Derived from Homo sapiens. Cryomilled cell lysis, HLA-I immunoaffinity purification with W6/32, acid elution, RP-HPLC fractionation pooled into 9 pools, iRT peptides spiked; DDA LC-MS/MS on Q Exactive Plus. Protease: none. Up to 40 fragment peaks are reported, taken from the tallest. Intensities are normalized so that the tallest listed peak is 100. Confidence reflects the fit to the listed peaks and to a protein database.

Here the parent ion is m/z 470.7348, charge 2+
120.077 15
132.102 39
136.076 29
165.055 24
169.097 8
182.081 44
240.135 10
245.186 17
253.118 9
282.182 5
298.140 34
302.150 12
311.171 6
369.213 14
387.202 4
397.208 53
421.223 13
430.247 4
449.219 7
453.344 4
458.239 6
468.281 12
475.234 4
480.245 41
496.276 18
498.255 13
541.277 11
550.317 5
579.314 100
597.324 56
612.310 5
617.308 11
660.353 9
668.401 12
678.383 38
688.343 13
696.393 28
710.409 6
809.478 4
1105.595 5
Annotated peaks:
  182.081 y1 +Y
  253.118 y2 +A
  302.150 b3 +FPG
  449.219 b4 +F
  617.308 b6 +PA
  688.343 b7 +A
  421.223 a4
  660.353 a7
  136.076 imm Y
Possible sequences: {"FPGFPAAAY": "99%"}
PTMs: none
Chemical formula: C48H61N9O11
Monoisotopic mass: 939.4491 Da
Explained intensity: 20%
Backbone bonds with an ion: 5 of 8
From protein: RNA-binding protein Musashi homolog 2 (MSI2, Q96DH6)
Organism: Homo sapiens